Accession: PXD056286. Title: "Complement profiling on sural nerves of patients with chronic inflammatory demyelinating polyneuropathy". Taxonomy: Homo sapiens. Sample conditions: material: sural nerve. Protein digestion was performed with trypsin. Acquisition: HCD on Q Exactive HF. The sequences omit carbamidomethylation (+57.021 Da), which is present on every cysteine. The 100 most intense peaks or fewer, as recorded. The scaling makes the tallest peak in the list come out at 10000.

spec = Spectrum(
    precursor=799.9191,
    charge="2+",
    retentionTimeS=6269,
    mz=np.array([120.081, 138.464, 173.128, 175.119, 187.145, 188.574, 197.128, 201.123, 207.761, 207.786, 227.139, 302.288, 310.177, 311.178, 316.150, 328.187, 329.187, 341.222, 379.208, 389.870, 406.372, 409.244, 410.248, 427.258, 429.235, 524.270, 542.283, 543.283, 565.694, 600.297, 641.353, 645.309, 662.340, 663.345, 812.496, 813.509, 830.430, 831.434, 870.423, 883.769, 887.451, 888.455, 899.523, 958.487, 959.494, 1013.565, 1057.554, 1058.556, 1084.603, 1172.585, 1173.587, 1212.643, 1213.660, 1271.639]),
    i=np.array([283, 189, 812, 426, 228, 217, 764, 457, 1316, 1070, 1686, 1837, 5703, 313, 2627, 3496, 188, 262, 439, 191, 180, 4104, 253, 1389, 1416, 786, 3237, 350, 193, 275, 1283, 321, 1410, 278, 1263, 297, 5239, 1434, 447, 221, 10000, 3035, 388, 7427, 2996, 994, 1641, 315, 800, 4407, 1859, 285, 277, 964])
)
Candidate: [Acetyl]-ALTVDVAGPAPWGFR (secure)
PTMs: acetylation on the N-terminus
Error: -1.0 ppm
Explained intensity: 86%
Bond coverage: 10 of 14
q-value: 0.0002
Protein: PDZ and LIM domain protein 2 (PDLIM2, Q96JY6)
Residues: 2-16
Protein's organism: Homo sapiens
Precursor neutral mass: 1597.824 Da
Residues the ladder does not order: A1-L2, P9-A10, P11-W12, G13-F14
Marked peaks:
m/z 120.08: immonium F
m/z 173.13: internal-TV-CO
m/z 175.12: y1
m/z 201.12: internal-TV
m/z 227.14: b2
m/z 310.18: b3-H2O
m/z 311.18: b3-H2O 13C
m/z 316.15: internal-TVD
m/z 328.19: b3
m/z 329.19: b3 13C
m/z 379.21: y3
m/z 409.24: b4-H2O
m/z 410.25: b4-H2O 13C
m/z 427.26: b4
m/z 429.24: internal-LTVD
m/z 524.27: b5-H2O
m/z 542.28: b5
m/z 543.28: b5 13C
m/z 641.35: b6
m/z 645.31: y5-NH3
m/z 662.34: y5
m/z 663.35: y5 13C
m/z 830.43: y7
m/z 831.43: y7 13C
m/z 870.42: y8-NH3
m/z 887.45: y8
m/z 888.46: y8 13C
m/z 958.49: y9
m/z 959.49: y9 13C
m/z 1057.55: y10
m/z 1058.56: y10 13C
m/z 1172.59: y11
m/z 1173.59: y11 13C
m/z 1271.64: y12